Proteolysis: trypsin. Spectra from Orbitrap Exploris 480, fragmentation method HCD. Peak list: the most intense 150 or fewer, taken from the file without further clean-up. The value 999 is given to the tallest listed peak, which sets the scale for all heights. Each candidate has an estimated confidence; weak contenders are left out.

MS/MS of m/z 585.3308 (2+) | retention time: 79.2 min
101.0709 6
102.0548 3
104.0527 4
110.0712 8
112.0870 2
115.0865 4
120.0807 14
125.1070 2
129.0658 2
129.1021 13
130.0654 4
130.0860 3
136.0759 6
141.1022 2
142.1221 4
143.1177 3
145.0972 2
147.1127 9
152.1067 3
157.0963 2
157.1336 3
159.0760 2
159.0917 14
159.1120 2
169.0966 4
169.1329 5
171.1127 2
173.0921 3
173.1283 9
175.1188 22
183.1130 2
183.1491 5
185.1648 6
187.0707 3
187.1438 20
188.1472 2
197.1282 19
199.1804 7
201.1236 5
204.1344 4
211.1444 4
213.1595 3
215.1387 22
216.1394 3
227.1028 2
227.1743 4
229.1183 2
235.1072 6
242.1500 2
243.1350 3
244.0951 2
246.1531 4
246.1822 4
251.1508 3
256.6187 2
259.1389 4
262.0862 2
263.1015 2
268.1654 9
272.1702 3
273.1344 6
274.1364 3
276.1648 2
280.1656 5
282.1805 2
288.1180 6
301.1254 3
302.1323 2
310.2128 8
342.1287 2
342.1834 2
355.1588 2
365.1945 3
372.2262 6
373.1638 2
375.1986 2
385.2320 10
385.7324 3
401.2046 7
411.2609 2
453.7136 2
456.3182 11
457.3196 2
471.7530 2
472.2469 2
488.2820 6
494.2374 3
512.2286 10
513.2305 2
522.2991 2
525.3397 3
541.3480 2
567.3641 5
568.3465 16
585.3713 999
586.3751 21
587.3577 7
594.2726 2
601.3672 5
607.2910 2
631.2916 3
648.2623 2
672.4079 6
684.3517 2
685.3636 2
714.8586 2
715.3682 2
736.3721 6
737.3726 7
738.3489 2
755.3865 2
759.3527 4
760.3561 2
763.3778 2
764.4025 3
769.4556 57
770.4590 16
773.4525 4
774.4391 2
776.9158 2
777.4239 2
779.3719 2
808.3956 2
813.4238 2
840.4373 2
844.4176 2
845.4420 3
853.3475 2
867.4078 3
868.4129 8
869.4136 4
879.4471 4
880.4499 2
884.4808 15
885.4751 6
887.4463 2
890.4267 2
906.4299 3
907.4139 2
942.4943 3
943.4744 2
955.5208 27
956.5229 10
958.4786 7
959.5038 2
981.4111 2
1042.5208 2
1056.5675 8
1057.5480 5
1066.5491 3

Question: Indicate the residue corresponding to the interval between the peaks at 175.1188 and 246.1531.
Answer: gap=71.0343; residue=alanine (A); residue mass=71.0371

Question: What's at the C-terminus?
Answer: Arginine, symbol R.

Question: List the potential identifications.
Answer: LTADPALLEAR (99%)

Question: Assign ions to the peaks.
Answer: immonium E at 102.0548 | immonium R-NH3 at 112.0870 | y1+ at 175.1188 | a2+ at 187.1438 | a2+ M+1 at 188.1472 | b2-H2O+ at 197.1282 | b2+ at 215.1387 | b2+ M+1 at 216.1394 | y2+ at 246.1531 | b3-H2O+ at 268.1654 | int. PAL at 282.1805 | int. TAD at 288.1180 | int. ADPA at 355.1588 | y3+ at 375.1986 | y7++ at 385.2320 | y7++ M+1 at 385.7324 | b4+ at 401.2046 | y4+ at 488.2820 | y5+ at 601.3672 | y6+ at 672.4079 | y7+ at 769.4556 | y7+ M+1 at 770.4590 | y8+ at 884.4808 | y9+ at 955.5208 | y9+ M+1 at 956.5229 | y10+ at 1056.5675
Probably mixed in: LHNM(+15.99)PEDQWMPIVK [z=3] - y1+ at 147.1127 | y2+ at 246.1822 | b2+ at 251.1508 | b3+ at 365.1945 | y4+ at 456.3182 | b4+ at 512.2286 | y5+ at 587.3577 | b7+ at 853.3475 | b8+ at 981.4111